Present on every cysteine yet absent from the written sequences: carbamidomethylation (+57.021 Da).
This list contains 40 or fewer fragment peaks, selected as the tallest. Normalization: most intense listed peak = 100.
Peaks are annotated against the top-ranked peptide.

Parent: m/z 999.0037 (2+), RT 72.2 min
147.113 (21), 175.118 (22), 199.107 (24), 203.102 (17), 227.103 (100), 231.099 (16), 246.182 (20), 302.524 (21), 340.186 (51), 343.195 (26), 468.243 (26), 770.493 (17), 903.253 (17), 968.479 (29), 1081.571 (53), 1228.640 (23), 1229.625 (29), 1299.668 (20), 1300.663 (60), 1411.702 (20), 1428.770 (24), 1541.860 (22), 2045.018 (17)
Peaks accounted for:
m/z 147.113: y1
m/z 246.182: y2
m/z 968.479: y10
m/z 1081.571: y11
m/z 1228.640: y12
m/z 1299.668: y13
m/z 231.099: b2
m/z 203.102: a2
m/z 340.186: int PEL
m/z 468.243: int PELQ
Top candidate: TEPELQAFLDEHGGAGVVK
Match confidence: 90%
Precursor error: +1.3 ppm | Explained intensity: 41% | Backbone bonds with an ion: 7 of 18 | Observed mass: 1995.993 Da | Order not fixed by the main ion series: T1-E2, P3-Q6, D10-V17

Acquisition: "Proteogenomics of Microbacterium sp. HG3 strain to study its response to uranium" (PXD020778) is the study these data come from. The analysed material came from Microbacterium sp. Recorded for this sample: strain: HG3. The proteins underwent trypsin digestion. The mass spectrometer was Q Exactive HF.